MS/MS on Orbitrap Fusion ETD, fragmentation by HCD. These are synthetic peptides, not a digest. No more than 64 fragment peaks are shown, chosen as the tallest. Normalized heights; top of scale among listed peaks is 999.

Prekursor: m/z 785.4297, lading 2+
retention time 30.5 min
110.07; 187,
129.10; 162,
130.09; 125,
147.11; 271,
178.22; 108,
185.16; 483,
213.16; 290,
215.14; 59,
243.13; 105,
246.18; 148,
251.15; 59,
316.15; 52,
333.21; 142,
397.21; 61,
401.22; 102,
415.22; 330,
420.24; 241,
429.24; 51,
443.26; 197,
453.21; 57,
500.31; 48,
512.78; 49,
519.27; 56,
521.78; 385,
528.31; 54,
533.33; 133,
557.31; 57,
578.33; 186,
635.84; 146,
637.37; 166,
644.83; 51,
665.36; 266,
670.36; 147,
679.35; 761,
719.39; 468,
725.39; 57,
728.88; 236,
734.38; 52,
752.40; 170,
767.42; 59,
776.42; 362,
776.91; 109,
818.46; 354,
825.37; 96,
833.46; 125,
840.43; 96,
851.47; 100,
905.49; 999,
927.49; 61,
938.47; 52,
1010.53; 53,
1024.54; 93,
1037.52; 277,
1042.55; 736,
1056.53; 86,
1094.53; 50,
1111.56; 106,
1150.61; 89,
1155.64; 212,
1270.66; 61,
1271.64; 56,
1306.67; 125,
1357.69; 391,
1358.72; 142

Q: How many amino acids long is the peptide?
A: It contains 15 residues.

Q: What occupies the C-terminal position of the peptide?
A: K, that is, lysine.

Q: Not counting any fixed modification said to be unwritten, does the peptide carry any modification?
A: No.

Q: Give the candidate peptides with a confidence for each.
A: IVSDLHSVGEISSVK
Chance of being right: 99%

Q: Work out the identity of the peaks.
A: 110.07 -> imm H | 129.10 -> y1-H2O+ | 130.09 -> y1-NH3+ | 147.11 -> y1+ | 185.16 -> a2+ | 213.16 -> b2+ | 215.14 -> int EI-CO | 243.13 -> int EI | 246.18 -> y2+ | 251.15 -> int LH | 316.15 -> int SDL | 333.21 -> y3+ | 397.21 -> b4-H2O+ | 401.22 -> y8-NH3++ | 415.22 -> b4+ | 420.24 -> y4+ | 453.21 -> int SDLH | 500.31 -> a5+ | 512.78 -> y10-H2O++ | 519.27 -> b10++ | 521.78 -> y10++ | 528.31 -> b5+ | 533.33 -> y5+ | 578.33 -> y11++ | 635.84 -> y12++ | 637.37 -> a6+ | 665.36 -> b6+ | 670.36 -> y13-H2O++ | 679.35 -> y13++ | 719.39 -> y7+ | 728.88 -> y14++ | 734.38 -> b7-H2O+ | 752.40 -> b7+ | 776.42 -> p-H2O++ | 776.91 -> p-NH3++ | 818.46 -> y8+ | 833.46 -> b8-H2O+ | 851.47 -> b8+ | 905.49 -> y9+ | 1024.54 -> y10-H2O+ | 1037.52 -> b10+ | 1042.55 -> y10+ | 1150.61 -> b11+ | 1155.64 -> y11+ | 1270.66 -> y12+ | 1306.67 -> b13-H2O+ | 1357.69 -> y13+

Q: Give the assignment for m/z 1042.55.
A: The signal at m/z 1042.55 corresponds to y10+, namely the last 10 residues (HSVGEISSVK), charge 1+.

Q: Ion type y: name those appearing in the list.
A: y1, y2, y3, y4, y5, y7, y8, y9, y10, y11, y12, y13 and y14.

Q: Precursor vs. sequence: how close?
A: Theoretical m/z 785.4278; mass error +2.5 ppm.